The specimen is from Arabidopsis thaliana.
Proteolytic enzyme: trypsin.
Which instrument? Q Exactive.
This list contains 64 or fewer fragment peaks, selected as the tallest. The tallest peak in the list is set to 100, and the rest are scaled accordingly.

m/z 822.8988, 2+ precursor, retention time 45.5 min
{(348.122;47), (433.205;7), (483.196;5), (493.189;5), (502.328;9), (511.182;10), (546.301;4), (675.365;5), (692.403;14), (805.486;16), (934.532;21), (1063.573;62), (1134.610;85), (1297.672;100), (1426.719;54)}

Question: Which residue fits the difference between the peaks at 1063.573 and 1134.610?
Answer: For a gap of 71.037, the match is alanine (A), with residue mass 71.037.

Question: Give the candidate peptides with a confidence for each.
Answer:
1. M[Oxidation]AEYAEELW[Trp->Kynurenin]ELLK 0.90

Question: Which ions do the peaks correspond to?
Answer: 348.12 [b3]; 483.20 [a4]; 502.33 [y4]; 511.18 [b4]; 675.37 [y5-17]; 692.40 [y5]; 805.49 [y6]; 934.53 [y7]; 1063.57 [y8]; 1134.61 [y9]; 1297.67 [y10]; 1426.72 [y11]

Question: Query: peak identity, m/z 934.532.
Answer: Ion y7 is the peak at m/z 934.532: the last 7 residues (ELWELLK), charge 1+.